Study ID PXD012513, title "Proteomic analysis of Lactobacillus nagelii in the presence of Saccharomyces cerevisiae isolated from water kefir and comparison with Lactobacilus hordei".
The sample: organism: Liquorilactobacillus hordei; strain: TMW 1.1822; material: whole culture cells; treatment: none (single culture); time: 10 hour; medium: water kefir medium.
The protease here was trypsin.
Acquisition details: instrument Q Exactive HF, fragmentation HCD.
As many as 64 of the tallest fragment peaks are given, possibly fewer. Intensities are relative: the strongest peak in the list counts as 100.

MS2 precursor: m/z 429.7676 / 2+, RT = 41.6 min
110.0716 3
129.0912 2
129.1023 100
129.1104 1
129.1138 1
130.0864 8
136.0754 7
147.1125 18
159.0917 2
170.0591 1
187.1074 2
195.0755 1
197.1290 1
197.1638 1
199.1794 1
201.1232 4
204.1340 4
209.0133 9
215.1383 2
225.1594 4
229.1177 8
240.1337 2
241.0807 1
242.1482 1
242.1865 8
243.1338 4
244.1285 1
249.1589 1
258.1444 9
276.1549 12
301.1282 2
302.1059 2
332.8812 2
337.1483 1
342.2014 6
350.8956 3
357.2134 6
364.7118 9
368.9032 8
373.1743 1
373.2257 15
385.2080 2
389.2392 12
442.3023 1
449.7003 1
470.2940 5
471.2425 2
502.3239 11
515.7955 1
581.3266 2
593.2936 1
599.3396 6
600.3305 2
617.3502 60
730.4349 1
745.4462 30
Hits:
1. LKDILEK, probability 90%
Elemental formula: C39H71N9O12; Cleavages seen: 6 of 6; Observed mass: 857.521 Da; Residues the ladder does not order: none
Ion assignments: 129.1023 y1-H2O, 617.3502 y5, 745.4462 y6, 147.1125 y1, 373.2257 y6 2+, 389.2392 y3, 276.1549 y2, 502.3239 y4, 364.7118 y6-NH3 2+, 258.1444 y2-H2O, 242.1865 b2, 229.1177 internal-DI, 130.0864 y1-NH3, 342.2014 internal-DIL, 599.3396 y5-H2O, 357.2134 b3, 470.2940 b4, 201.1232 internal-DI-CO, 243.1338 internal-LE, 225.1594 b2-NH3, 471.2425 internal-DILE, 215.1383 internal-LE-CO, 442.3023 a4, 244.1285 internal-KD